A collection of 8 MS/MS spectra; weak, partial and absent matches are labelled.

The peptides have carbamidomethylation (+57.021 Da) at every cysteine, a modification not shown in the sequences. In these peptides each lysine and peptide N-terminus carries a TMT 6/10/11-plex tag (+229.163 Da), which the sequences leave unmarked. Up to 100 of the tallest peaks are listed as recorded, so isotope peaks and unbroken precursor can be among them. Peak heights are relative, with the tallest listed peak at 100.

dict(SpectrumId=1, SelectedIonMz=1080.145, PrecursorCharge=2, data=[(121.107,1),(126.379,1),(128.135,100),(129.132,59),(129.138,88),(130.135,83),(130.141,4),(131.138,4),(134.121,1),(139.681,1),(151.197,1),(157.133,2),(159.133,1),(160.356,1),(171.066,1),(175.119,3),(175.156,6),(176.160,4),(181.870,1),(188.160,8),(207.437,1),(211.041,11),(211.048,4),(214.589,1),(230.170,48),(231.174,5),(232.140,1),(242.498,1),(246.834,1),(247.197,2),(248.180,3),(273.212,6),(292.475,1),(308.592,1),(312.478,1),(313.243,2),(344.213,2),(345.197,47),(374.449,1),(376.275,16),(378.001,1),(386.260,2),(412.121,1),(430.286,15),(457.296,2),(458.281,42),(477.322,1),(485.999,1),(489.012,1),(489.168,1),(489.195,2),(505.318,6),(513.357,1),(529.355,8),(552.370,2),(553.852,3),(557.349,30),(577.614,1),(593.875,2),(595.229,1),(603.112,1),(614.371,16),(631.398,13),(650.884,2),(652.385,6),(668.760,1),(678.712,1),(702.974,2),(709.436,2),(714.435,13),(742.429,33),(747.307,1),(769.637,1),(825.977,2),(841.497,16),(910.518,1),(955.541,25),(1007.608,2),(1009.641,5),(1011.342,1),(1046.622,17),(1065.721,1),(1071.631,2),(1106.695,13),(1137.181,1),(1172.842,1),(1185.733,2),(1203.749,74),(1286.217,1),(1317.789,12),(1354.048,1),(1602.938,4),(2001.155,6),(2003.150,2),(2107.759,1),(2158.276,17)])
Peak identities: [(376.275, "y1"), (505.318, "y2"), (652.385, "y3"), (1009.641, "y4"), (1106.695, "y5"), (1203.749, "y6"), (1317.789, "y7"), (345.197, "b1"), (458.281, "b2"), (557.349, "b3"), (614.371, "b4"), (742.429, "b5"), (841.497, "b6"), (955.541, "b7"), (1185.733, "y6-H2O"), (650.884, "y7-NH3²⁺"), (430.286, "a2"), (529.355, "a3"), (714.435, "a5"), (2158.276, "precursor"), (552.370, "internal PPK"), (230.170, "tag ion"), (128.135, "reporter"), (129.132, "reporter"), (129.138, "reporter"), (130.135, "reporter"), (130.141, "reporter"), (131.138, "reporter"), (231.174, "tag ion+i")]
Candidate sequences:
* DLVGQVNPPKFEK selected as M+1 99%
Share of listed intensity explained: 83% | Bonds covered: 12 of 12 | Neutral mass: 2158.275 Da (M+1 peak) | Residues the ladder does not order: none

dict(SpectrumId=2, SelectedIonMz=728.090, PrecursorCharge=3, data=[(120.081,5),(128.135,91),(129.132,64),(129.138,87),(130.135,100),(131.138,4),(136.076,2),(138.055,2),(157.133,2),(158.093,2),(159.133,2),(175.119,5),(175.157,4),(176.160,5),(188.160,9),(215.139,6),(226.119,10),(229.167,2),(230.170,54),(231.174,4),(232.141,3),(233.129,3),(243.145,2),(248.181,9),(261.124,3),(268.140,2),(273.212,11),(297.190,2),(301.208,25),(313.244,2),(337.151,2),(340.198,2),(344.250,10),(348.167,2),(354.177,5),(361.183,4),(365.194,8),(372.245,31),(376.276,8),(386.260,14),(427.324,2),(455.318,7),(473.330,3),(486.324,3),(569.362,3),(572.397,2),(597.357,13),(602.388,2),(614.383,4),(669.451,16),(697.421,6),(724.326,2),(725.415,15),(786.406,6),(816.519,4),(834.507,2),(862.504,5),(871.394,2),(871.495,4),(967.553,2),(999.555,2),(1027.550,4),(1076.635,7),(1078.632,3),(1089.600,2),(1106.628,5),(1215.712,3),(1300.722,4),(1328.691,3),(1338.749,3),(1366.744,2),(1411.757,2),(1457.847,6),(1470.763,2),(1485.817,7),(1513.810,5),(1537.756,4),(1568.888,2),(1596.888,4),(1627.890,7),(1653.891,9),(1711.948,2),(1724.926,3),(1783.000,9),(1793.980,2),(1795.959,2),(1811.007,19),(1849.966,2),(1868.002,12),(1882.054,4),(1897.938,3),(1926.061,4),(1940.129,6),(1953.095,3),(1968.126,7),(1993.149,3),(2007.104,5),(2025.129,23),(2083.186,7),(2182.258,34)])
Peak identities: [(215.139, "y2"), (572.397, "y3"), (669.451, "y4"), (816.519, "y5"), (1076.635, "y7"), (1457.847, "y10"), (1811.007, "y13"), (1882.054, "y14"), (301.208, "b1"), (372.245, "b2"), (597.357, "b4"), (725.415, "b5"), (1106.628, "b8"), (1366.744, "b10"), (1513.810, "b11"), (1968.126, "b13"), (1215.712, "y8-NH3"), (1568.888, "y11-NH3"), (1793.980, "y13-NH3"), (1089.600, "b8-NH3"), (273.212, "a1"), (344.250, "a2"), (569.362, "a4"), (697.421, "a5"), (1078.632, "a8"), (1338.749, "a10"), (1485.817, "a11"), (1940.129, "a13"), (2182.258, "precursor"), (354.177, "internal PQQ"), (602.388, "internal FPK"), (862.504, "internal PYFPK"), (120.081, "F immonium"), (136.076, "Y immonium"), (230.170, "tag ion"), (128.135, "reporter"), (129.132, "reporter"), (129.138, "reporter"), (130.135, "reporter"), (131.138, "reporter"), (231.174, "tag ion+i")]
Candidate sequences:
* AAPQQPQRPYFPKPV 99%
Share of listed intensity explained: 72% | Bonds covered: 9 of 14 | Neutral mass: 2181.248 Da | Residues the ladder does not order: P3-Q4, P6-R8, P9-Y10, P14-V15

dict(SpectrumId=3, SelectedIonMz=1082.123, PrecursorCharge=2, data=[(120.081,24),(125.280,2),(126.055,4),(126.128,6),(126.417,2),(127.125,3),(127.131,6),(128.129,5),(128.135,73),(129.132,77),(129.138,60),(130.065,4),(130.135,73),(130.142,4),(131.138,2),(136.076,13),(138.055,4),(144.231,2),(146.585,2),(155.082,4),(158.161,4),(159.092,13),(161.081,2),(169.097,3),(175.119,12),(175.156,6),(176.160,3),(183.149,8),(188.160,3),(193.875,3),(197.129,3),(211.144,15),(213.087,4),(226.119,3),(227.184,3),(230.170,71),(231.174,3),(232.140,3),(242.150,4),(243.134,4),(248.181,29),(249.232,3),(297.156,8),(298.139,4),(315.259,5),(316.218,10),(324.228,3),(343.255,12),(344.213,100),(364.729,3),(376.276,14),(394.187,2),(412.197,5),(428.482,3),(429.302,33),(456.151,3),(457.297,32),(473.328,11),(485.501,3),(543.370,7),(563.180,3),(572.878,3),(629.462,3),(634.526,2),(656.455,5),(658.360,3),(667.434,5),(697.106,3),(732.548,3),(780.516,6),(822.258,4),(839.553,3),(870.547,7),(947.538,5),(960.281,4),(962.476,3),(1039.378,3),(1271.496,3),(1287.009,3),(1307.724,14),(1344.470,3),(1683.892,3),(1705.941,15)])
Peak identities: [(175.119, "y1"), (232.140, "y2"), (1705.941, "y15"), (344.213, "b1"), (457.297, "b2"), (667.434, "b4"), (780.516, "b5"), (316.218, "a1"), (429.302, "a2"), (324.228, "internal IPL"), (120.081, "F immonium"), (230.170, "tag ion"), (126.128, "reporter"), (127.125, "reporter"), (127.131, "reporter"), (128.129, "reporter"), (128.135, "reporter"), (129.132, "reporter"), (129.138, "reporter"), (130.135, "reporter"), (130.142, "reporter"), (131.138, "reporter"), (231.174, "tag ion+i")]
Candidate sequences:
* NIPLIFLQNITGFMVGR selected as M+1 65%
* something else 35%
Neutral mass: 2162.231 Da (M+1 peak)

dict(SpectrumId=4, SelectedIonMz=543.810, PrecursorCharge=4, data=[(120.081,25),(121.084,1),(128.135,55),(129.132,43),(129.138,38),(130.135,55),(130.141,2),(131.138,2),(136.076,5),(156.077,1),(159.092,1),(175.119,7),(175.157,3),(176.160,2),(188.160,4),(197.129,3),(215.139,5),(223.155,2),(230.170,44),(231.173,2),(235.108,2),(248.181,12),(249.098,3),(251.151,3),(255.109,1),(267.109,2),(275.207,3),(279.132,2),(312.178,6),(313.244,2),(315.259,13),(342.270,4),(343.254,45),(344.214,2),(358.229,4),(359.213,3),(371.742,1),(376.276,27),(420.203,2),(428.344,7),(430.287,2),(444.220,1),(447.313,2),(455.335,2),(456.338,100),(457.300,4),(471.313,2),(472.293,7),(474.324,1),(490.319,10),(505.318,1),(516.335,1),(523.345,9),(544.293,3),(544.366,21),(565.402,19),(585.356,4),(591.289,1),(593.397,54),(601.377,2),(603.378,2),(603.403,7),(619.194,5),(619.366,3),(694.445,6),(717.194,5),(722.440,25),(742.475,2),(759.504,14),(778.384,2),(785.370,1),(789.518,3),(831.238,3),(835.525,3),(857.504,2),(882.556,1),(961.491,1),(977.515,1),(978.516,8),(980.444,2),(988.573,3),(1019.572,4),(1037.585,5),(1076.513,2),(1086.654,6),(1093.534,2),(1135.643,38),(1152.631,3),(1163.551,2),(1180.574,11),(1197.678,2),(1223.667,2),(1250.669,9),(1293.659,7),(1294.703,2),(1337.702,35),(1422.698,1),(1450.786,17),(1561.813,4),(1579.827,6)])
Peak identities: [(376.276, "y1"), (490.319, "y2"), (603.403, "y3"), (759.504, "y4"), (988.573, "y6"), (1135.643, "y7"), (1250.669, "y8"), (1337.702, "y9"), (1450.786, "y10"), (1579.827, "y11"), (343.254, "b1"), (456.338, "b2"), (593.397, "b3"), (722.440, "b4"), (835.525, "b5"), (1037.585, "b7"), (742.475, "y4-NH3"), (371.742, "y4-NH3²⁺"), (857.504, "y5-NH3"), (1561.813, "y11-H2O"), (1019.572, "b7-H2O"), (315.259, "a1"), (428.344, "a2"), (565.402, "a3"), (694.445, "a4"), (223.155, "internal LH-CO"), (249.098, "internal HE-H2O"), (251.151, "internal LH"), (267.109, "internal HE"), (120.081, "F immonium"), (230.170, "tag ion"), (128.135, "reporter"), (129.132, "reporter"), (129.138, "reporter"), (130.135, "reporter"), (130.141, "reporter"), (131.138, "reporter"), (121.084, "F immonium+i"), (231.173, "tag ion+i")]
Candidate sequences:
* LLHELSDFNDRLNK 99%
Share of listed intensity explained: 77% | Bonds covered: 12 of 13 | Neutral mass: 2171.211 Da | Residues the ladder does not order: N9-D10

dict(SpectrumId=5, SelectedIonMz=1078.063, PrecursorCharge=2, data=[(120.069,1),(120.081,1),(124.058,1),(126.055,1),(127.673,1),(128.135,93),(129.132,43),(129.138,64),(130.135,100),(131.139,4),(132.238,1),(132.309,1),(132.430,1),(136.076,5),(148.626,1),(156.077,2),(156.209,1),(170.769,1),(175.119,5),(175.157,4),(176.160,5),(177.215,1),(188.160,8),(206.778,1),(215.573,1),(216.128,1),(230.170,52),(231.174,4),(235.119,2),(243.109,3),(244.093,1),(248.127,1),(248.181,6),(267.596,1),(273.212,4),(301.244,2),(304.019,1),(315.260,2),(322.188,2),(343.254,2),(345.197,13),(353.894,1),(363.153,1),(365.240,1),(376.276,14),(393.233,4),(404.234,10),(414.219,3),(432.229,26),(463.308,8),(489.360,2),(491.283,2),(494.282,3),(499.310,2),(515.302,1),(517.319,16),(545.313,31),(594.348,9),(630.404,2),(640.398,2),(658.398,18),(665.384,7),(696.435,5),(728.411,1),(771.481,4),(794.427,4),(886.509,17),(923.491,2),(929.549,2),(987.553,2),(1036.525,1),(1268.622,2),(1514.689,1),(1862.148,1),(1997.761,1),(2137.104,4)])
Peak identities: [(376.276, "y1"), (463.308, "y2"), (594.348, "y3"), (665.384, "y4"), (794.427, "y5"), (1036.525, "y7"), (1268.622, "y9"), (345.197, "b1"), (432.229, "b2"), (545.313, "b3"), (658.398, "b4"), (771.481, "b5"), (886.509, "b6"), (987.553, "b7"), (414.219, "b2-H2O"), (404.234, "a2"), (517.319, "a3"), (630.404, "a4"), (243.109, "internal NQ"), (230.170, "tag ion"), (128.135, "reporter"), (129.132, "reporter"), (129.138, "reporter"), (130.135, "reporter"), (131.139, "reporter"), (231.174, "tag ion+i")]
Candidate sequences:
* DSILLDTMNQEAMSK selected as M+1 99%
Share of listed intensity explained: 84% | Bonds covered: 13 of 14 | Neutral mass: 2154.111 Da (M+1 peak) | Residues the ladder does not order: N9-Q10

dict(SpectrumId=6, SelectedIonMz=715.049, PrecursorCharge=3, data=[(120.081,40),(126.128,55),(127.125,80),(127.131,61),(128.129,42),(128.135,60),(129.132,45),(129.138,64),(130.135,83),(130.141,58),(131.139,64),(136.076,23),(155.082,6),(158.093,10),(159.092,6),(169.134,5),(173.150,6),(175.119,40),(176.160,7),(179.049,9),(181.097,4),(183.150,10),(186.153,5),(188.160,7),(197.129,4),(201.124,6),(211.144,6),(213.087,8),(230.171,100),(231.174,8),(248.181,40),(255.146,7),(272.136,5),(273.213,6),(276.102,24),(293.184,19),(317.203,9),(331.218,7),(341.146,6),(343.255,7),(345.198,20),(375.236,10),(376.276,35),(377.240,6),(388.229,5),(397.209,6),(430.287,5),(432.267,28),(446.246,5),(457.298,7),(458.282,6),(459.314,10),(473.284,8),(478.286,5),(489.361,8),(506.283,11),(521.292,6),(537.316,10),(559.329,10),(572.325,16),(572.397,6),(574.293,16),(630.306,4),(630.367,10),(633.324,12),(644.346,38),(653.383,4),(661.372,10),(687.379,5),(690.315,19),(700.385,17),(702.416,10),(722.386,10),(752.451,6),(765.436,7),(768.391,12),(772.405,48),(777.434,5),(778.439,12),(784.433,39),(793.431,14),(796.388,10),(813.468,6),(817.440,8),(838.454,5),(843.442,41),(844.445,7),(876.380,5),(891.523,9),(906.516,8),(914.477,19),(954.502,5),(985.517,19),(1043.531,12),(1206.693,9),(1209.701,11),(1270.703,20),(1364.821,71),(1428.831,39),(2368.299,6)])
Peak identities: [(175.119, "y1"), (388.229, "y3"), (574.293, "y5"), (687.379, "y6"), (784.433, "y7"), (1043.531, "y9"), (331.218, "b1"), (432.267, "b2"), (644.346, "b4"), (772.405, "b5"), (843.442, "b6"), (914.477, "b7"), (985.517, "b8"), (158.093, "y1-NH3"), (272.136, "y2-NH3"), (341.146, "internal PDQ"), (397.209, "internal PLGE"), (230.171, "tag ion"), (126.128, "reporter"), (127.125, "reporter"), (127.131, "reporter"), (128.129, "reporter"), (128.135, "reporter"), (129.132, "reporter"), (129.138, "reporter"), (130.135, "reporter"), (130.141, "reporter"), (131.139, "reporter"), (231.174, "tag ion+i"), (844.445, "b6+i")]
Candidate sequences:
* TTPDQAAAIMQPLGEVNR selected as M+2 99%
Share of listed intensity explained: 57% | Bonds covered: 13 of 17 | Neutral mass: 2142.125 Da (M+2 peak) | Residues the ladder does not order: P3-D4, M10-Q11, G14-E15, V16-N17

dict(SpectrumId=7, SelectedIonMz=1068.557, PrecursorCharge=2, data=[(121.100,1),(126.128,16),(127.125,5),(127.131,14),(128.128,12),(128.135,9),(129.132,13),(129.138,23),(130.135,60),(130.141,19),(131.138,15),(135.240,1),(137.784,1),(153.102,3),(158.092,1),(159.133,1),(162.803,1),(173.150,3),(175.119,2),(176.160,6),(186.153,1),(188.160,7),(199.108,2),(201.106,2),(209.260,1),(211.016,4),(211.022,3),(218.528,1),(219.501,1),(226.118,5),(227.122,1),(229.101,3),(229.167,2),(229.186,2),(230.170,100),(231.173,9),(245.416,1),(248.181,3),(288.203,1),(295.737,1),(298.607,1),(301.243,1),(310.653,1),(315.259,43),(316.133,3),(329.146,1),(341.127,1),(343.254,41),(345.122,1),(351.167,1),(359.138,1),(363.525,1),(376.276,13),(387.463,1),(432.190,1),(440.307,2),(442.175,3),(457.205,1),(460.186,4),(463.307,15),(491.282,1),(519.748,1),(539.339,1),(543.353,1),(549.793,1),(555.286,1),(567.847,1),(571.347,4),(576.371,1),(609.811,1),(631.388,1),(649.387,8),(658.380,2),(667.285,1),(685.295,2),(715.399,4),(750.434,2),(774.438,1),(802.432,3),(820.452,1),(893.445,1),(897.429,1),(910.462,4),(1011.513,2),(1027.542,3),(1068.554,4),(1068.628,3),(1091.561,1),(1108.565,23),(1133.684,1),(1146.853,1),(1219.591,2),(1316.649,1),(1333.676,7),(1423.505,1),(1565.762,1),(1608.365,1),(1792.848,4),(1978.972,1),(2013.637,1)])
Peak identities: [(376.276, "y1"), (463.307, "y2"), (649.387, "y3"), (750.434, "y4"), (910.462, "y5"), (1011.513, "y6"), (1108.565, "y7"), (1333.676, "y9"), (1792.848, "y14"), (343.254, "b1"), (440.307, "b2"), (802.432, "b6"), (1027.542, "b8"), (893.445, "y5-NH3"), (1219.591, "y8-NH3"), (609.811, "y8-H2O²⁺"), (1316.649, "y9-NH3"), (315.259, "a1"), (774.438, "a6"), (199.108, "internal PT"), (226.118, "internal PQ"), (341.127, "internal PTC-H2O"), (359.138, "internal PTC"), (460.186, "internal PTCT"), (685.295, "internal PQPTCT"), (230.170, "tag ion"), (126.128, "reporter"), (127.125, "reporter"), (127.131, "reporter"), (128.128, "reporter"), (128.135, "reporter"), (129.132, "reporter"), (129.138, "reporter"), (130.135, "reporter"), (130.141, "reporter"), (131.138, "reporter"), (227.122, "internal PQ+i"), (231.173, "tag ion+i")]
Candidate sequences:
* IPM(ox)SGAPQPTCTWSK selected as M+1 80%
* IPMSGAP(ox)QPTCTWSK selected as M+1 20%
Neutral mass: 2135.099 Da (M+1 peak)

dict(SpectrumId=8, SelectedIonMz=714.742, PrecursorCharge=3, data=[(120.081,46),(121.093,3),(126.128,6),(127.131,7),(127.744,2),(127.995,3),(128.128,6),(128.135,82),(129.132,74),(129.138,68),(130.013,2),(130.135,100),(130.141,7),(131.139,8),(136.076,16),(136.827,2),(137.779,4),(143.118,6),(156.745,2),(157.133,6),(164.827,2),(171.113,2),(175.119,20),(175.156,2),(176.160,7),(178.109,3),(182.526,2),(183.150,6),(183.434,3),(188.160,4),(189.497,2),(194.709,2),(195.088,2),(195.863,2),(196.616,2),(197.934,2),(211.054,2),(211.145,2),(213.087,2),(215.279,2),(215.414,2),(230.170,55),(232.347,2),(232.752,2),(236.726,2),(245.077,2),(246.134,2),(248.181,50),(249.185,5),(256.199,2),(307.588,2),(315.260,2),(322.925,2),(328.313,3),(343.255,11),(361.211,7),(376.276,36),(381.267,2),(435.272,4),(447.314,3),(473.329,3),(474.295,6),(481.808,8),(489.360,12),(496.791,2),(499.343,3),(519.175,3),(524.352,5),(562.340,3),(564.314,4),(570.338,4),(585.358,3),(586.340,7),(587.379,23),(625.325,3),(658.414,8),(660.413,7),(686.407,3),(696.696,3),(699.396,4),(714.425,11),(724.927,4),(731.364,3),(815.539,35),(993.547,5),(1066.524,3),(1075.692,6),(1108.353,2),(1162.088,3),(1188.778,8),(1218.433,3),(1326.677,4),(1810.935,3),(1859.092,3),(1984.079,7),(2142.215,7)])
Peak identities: [(175.119, "y1"), (435.272, "y3"), (564.314, "y4"), (1066.524, "y8"), (1326.677, "y10"), (343.255, "b1"), (815.539, "b3"), (481.808, "b4²⁺"), (1075.692, "b5"), (1188.778, "b6"), (660.413, "b7²⁺"), (724.927, "b8²⁺"), (315.260, "a1"), (519.175, "internal MEEE"), (120.081, "F immonium"), (230.170, "tag ion"), (126.128, "reporter"), (127.131, "reporter"), (128.128, "reporter"), (128.135, "reporter"), (129.132, "reporter"), (129.138, "reporter"), (130.135, "reporter"), (130.141, "reporter"), (131.139, "reporter")]
Candidate sequences:
* IKDFLLMEEEFIR selected as M+1 99%
Share of listed intensity explained: 61% | Bonds covered: 10 of 12 | Neutral mass: 2141.204 Da (M+1 peak) | Residues the ladder does not order: K2-D3, F11-I12

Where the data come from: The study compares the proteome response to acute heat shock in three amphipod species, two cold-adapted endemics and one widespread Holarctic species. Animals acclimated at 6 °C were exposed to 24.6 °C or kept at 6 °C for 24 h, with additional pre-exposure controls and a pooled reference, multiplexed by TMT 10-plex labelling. Whole animals (pooled for small species); reduction with TCEP, alkylation with IAA, trypsin digestion and TMT 10-plex labelling on SP3 beads; nano-UPLC C18 150-min gradient, chip-based ESI, Q Exactive HCD. Recorded for this sample: organism: Eulimnogammarus verrucosus; material: whole body; mixed conditions: heat shock (24.6 °C, 24 h), control 6 °C before and after exposition, pooled reference. The protein sample was treated with trypsin for digestion. The mass spectrometer was Q Exactive. Where isotope peaks gave a fragment's charge, it was converted to its singly charged m/z.